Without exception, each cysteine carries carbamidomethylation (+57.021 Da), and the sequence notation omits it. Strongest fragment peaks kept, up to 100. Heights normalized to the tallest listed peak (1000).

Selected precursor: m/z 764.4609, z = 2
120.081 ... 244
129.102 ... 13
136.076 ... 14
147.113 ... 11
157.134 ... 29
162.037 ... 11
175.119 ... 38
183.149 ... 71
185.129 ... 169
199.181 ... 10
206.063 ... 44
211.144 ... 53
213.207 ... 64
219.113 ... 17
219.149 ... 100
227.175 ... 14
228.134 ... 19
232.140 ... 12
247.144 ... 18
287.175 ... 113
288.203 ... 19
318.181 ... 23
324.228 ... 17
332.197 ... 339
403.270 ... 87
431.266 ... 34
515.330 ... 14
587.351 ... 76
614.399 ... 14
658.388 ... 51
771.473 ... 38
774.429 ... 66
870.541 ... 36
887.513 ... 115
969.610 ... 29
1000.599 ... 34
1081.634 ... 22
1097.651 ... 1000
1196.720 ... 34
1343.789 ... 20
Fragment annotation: 175.119 is y1 +R, 288.203 is y2 +L, 515.330 is y4 +NL, 614.399 is y5 +V, 774.429 is y6 +C, 887.513 is y7 +I, 1000.599 is y8 +I, 1097.651 is y9 +P, 1196.720 is y10 +V, 1343.789 is y11 +F, 185.129 is b2 +IA, 332.197 is b3 +F, 431.266 is b4 +V, 157.134 is a2, 403.270 is a4, 183.149 is PI-CO internal, 199.181 is II-CO internal, 211.144 is PI internal, 219.113 is AF internal, 219.149 is FV-CO internal, 227.175 is II internal, 228.134 is NL internal, 247.144 is FV internal, 318.181 is AFV internal, 324.228 is PII internal, 120.081 is imm(F)
Potential peptides:
1) IAFVPIICVNLLR	99%
Modified residues: only the fixed ones | Formula: C72H122N18O16S | Monoisotopic mass: 1526.9007 Da | Precursor error: +4.3 ppm | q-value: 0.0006 | Precursor neutral mass: 1526.907 Da

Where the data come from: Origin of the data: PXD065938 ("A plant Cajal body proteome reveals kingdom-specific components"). Biological source: Nicotiana benthamiana. Proteolysis: trypsin. Fragment m/z values are singly charged equivalents where a charge could be assigned, and as recorded otherwise.